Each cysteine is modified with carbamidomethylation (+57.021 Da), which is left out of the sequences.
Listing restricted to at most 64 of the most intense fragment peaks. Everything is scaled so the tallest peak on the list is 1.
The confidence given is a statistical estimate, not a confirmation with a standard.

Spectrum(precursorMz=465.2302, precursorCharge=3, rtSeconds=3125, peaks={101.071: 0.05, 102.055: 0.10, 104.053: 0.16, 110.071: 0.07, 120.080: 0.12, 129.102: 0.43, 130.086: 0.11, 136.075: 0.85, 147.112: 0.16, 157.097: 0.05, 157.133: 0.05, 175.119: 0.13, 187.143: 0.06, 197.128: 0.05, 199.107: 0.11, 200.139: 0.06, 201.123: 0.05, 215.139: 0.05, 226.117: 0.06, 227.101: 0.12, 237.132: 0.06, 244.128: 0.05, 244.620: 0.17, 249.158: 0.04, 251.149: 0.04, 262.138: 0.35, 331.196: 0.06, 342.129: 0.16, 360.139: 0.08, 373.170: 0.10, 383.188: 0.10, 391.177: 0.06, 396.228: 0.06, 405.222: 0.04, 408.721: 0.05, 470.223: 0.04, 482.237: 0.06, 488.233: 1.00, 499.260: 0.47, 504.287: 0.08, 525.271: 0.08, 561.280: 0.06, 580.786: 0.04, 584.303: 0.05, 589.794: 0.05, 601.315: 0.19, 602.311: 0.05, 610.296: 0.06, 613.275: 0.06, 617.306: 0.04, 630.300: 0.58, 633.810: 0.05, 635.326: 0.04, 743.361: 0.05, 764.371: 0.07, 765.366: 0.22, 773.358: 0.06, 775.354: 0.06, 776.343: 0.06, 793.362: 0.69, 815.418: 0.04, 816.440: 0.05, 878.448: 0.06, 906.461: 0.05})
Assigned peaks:
488.233	y4
136.075	imm Y
793.362	b6
630.300	b5
499.260	b4
129.102	y1-H2O
262.138	y2
765.366	a6
601.315	y5
244.620	y4++
104.053	imm M
342.129	internal PED
147.112	y1
227.101	internal PE
199.107	internal PE-CO
130.086	y1-NH3
373.170	y3-H2O
102.055	imm E
764.371	y6
776.343	b6-NH3
391.177	y3
482.237	b4-NH3
613.275	b5-NH3
775.354	b6-H2O
244.128	y2-H2O
101.071	a1
470.223	y4-H2O
Peptide: QRVDMYLPEDK, probability 99%
Elemental formula: C60H96N16O20S; Calculated mass: 1392.6708 Da; Precursor error: -1.4 ppm; Share of listed intensity explained: 75%; Neutral mass: 1392.669 Da; Order not fixed by the main ion series: Q1-D4

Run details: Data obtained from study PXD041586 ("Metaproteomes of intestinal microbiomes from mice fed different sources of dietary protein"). Experimental condition: strain: C57BL/6J; material: feces; treatment: 20% casein protein diet. Enzymatic digestion was performed using trypsin. Recorded with HCD fragmentation (instrument: Q Exactive HF).